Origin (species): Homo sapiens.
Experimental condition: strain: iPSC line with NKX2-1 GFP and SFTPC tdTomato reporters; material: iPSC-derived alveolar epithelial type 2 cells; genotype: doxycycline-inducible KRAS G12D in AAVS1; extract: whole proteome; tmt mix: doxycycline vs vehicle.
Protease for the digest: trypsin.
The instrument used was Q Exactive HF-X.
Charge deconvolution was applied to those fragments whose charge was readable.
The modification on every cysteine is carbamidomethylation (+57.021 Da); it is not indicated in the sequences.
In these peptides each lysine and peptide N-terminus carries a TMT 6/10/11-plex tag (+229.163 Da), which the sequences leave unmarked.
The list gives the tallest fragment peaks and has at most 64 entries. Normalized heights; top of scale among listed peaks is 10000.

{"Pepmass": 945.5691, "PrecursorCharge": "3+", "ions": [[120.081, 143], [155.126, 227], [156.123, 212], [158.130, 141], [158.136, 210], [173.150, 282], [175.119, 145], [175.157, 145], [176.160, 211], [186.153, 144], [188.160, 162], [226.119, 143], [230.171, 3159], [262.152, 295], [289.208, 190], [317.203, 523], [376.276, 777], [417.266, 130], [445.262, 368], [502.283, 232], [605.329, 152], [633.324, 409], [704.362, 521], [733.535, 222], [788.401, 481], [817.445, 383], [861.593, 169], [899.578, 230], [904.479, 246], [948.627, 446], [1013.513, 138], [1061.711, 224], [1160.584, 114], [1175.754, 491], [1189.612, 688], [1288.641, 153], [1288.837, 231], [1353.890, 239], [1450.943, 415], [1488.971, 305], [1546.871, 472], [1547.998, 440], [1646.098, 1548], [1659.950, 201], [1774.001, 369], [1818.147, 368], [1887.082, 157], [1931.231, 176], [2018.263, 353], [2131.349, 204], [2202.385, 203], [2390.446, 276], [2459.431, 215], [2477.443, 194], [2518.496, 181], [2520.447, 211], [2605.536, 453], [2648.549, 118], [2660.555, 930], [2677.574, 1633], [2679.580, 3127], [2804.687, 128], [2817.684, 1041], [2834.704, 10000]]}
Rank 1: SQGMALSLGDKINLSQKK 0.99
Theoretical neutral mass: 2833.6871 Da | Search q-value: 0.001 | From protein: Coatomer subunit beta (COPB1, P53618) | Location: 933-950 | Measured neutral mass: 2833.685 Da
Fragment matches: 230.171 is cleaved tag, 289.208 is a1, 317.203 is b1, 376.276 is y1, 417.266 is a2, 445.262 is b2, 502.283 is b3, 605.329 is a4, 633.324 is b4, 704.362 is b5, 733.535 is y2, 817.445 is b6, 861.593 is y3, 904.479 is b7, 948.627 is y4, 1061.711 is y5, 1175.754 is y6, 1189.612 is b10, 1288.837 is y7, 1546.871 is b11, 1646.098 is y8, 1659.950 is b12, 1774.001 is b13, 1818.147 is y10, 1887.082 is b14, 1931.231 is y11, 2018.263 is y12, 2131.349 is y13, 2202.385 is y14, 2390.446 is y16, 2459.431 is b17, 2518.496 is y17, 2834.704 is p